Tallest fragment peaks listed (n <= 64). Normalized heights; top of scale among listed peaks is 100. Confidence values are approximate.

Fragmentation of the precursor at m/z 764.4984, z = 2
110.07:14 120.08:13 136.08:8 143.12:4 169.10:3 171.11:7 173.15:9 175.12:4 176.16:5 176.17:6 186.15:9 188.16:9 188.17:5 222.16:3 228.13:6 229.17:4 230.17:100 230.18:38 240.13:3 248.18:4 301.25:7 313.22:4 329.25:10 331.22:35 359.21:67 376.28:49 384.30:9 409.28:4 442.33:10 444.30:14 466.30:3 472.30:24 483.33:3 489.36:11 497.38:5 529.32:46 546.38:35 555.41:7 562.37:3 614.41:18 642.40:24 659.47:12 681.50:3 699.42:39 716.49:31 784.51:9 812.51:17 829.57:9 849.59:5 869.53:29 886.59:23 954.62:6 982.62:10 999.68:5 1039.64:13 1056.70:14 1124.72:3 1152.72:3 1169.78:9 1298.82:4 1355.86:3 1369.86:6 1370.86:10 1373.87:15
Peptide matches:
1) (+229.16)-ELGLGLGLGLK(+229.16) (prob. 0.99)
Mods: a TMT 6/10/11-plex tag on the N-terminus and a TMT 6/10/11-plex tag on K11
Chemical formula: C65[13C]8H128N14[15N]2O18
Precursor error: +1.4 ppm
Explained intensity: 73%
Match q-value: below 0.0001
From protein: RNA-binding protein 42 (RBM42, Q9BTD8)
Protein's organism: Homo sapiens
Peak annotations:
tag ion: 230.17
b1: 359.21
y1: 376.28
b3: 529.32
b5: 699.42
y3: 546.38
a1: 331.22
y5: 716.49
b7: 869.53
b2: 472.30
b4: 642.40
y7: 886.59
a4: 614.41
b6: 812.51
a2: 444.30
y9: 1056.70
b9: 1039.64
y4: 659.47
y2: 489.36
b8: 982.62
a6: 784.51
y6: 829.57
y10: 1169.78
LG internal: 171.11
a8: 954.62
GLG internal: 228.13
y8: 999.68
LG-CO internal: 143.12
b10: 1152.72
a10: 1124.72

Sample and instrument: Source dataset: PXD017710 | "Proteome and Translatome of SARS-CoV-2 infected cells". The specimen is from Homo sapiens. Recorded for this sample: run type: fraction series; material: cells; fraction: 7. The proteins were cleaved with trypsin. The instrument in this experiment was Q Exactive HF; ions were fragmented by HCD.